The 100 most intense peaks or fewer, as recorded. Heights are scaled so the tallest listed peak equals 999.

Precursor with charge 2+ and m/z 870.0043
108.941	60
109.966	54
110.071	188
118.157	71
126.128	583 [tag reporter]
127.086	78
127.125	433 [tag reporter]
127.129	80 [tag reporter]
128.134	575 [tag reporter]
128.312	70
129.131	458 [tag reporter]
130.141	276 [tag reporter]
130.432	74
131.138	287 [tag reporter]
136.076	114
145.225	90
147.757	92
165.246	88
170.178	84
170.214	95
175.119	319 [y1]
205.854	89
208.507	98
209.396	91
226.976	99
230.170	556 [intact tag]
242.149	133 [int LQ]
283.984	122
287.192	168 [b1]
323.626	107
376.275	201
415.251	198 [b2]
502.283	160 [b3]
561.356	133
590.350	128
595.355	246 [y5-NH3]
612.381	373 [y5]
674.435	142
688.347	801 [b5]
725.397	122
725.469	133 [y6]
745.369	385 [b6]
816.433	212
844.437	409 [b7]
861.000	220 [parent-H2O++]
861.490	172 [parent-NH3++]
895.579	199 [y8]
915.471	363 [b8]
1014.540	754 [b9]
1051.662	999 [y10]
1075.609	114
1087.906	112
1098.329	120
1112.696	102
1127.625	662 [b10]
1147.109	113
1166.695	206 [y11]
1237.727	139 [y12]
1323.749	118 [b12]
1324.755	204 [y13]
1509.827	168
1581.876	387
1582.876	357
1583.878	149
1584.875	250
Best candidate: [TMT6plex]-GQSADGVAVIPVLQR 99%
Molecular formula: C73[13C]4H132N21[15N]O23; Monoisotopic mass: 1737.9940 Da; Precursor mass error: +0.0 ppm; Bond coverage: 12 of 14; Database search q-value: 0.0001; Protein: Nudix hydrolase domain-containing protein (NUDT5, A0ABI7Z1V7); Location: 56-70; Organism: Felis catus; Neutral mass: 1737.994 Da; Residues the ladder does not order: P11-V12, L13-Q14

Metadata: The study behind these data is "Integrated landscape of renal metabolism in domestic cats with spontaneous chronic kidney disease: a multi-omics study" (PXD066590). The sample originates from Felis catus. Experimental condition: material: kidney medulla. The peptides result from digestion with trypsin. Acquisition instrument: Orbitrap Fusion Lumos.